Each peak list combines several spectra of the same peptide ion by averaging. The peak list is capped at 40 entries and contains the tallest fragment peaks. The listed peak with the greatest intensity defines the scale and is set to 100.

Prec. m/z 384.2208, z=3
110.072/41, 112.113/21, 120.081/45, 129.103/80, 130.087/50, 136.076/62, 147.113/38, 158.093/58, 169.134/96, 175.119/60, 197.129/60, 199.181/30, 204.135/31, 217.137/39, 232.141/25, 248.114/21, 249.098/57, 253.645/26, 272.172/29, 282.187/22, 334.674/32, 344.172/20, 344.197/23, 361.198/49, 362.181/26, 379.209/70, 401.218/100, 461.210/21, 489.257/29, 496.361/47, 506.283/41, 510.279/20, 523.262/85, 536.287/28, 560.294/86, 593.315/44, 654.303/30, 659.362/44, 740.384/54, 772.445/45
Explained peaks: 175.119: y1, 361.198: y2, 489.257: y3, 560.294: y4, 659.362: y5, 772.445: y6, 379.209: b3, 158.093: y1-NH3, 344.172: y2-NH3, 362.181: b3-NH3, 110.072: imm. H
Leading candidate: IQHLVAQWR
Match confidence: almost certain
Chemical formula: C53H83N17O12; Theoretical neutral mass: 1149.6407 Da; Explained intensity: 30%; Bond coverage: 6 of 8

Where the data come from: Sample from Escherichia coli. Fragmentation | HCD.